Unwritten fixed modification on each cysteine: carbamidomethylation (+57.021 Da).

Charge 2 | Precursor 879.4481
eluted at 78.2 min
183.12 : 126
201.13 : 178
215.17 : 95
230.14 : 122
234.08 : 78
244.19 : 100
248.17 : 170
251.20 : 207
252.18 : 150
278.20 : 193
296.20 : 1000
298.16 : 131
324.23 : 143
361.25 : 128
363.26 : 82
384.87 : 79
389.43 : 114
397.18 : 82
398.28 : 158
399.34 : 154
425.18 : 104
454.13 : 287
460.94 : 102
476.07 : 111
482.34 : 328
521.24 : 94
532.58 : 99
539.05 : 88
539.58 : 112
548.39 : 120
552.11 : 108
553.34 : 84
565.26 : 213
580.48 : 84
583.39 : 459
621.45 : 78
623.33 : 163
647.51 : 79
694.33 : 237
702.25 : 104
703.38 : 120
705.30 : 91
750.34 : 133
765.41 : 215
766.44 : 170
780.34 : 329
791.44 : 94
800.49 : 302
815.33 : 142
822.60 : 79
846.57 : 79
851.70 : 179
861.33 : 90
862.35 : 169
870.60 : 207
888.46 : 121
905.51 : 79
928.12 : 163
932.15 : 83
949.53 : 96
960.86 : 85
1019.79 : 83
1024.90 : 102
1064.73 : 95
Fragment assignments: y2-H2O = 230.14 | y2 = 248.17 | b3-H2O = 278.20 | b3 = 296.20 | y3 = 361.25 | a4 = 454.13 | b4 = 482.34 | b5-H2O = 565.26 | b5 = 583.39 | y5 = 623.33 | y6 = 694.33 | y7 = 765.41 | b7-H2O = 791.44 | y14 2+ = 800.49 | b8-H2O = 862.35 | prec-H2O 2+ = 870.60 | y9 = 949.53
Top hit: SAHWTPEALAAFDLTK (very strong, 99%)
Matched intensity: 44% | From protein: BRO1 domain-containing protein BROX (Brox, Q8K2Q7) | Residues: 362-377 | Species: Mus musculus | Measured neutral mass: 1756.882 Da | Specificity: one end was not made by the enzyme

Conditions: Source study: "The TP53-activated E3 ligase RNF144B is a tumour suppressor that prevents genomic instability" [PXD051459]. Species: Mus musculus. The study asks which proteins the TP53 target E3 ubiquitin ligase RNF144B controls during suppression of transformation. Oncogene-expressing (E1A and HRas G12V) mouse embryonic fibroblasts carrying a control shRNA against Renilla luciferase or an shRNA against Rnf144b were compared by label-free steady-state proteomics in three biological replicates each. Sample conditions: material: oncogene-expressing (E1A, HRas G12V) mouse embryonic fibroblasts; genotype: Rnf144b knockdown (shRNA); medium: DMEM with 10% FBS. The digest was prepared with trypsin. Peptides were fragmented with HCD and the spectra were recorded on Orbitrap Eclipse. Expect fragment mass errors of up to 0.5 m/z.